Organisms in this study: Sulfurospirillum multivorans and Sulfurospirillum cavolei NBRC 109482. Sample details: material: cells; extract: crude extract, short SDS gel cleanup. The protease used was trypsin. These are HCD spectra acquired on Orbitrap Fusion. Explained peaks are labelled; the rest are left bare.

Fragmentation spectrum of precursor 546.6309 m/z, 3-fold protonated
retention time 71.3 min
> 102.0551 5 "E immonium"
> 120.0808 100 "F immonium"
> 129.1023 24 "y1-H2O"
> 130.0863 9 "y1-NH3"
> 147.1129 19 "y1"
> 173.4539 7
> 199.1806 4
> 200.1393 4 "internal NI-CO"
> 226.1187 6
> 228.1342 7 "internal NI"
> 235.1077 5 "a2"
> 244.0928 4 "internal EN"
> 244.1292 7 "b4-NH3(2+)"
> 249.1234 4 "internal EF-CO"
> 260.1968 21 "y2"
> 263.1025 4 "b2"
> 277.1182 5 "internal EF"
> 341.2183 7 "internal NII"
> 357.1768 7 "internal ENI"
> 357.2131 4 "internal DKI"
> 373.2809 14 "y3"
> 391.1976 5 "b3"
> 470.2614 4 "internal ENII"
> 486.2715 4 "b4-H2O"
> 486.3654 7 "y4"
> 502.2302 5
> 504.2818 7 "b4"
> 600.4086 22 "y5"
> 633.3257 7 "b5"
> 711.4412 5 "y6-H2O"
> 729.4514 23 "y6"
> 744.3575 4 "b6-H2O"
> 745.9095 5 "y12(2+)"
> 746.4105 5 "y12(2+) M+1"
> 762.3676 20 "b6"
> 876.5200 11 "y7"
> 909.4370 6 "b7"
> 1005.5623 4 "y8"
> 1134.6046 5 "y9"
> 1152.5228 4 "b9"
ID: FDKIEEFENIILK (confidence 0.99)
Molecular formula: C77H120N16O23
Monoisotopic mass: 1636.8712 Da
Mass error: -0.2 ppm
Backbone bonds with an ion: 12 of 12
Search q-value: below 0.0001
Source protein: RND efflux system, inner membrane transporter CmeB (SMUL_1360, A0AA86AKY8)
Protein positions: 242-254
Species: Sulfurospirillum multivorans
Order not fixed by the main ion series: none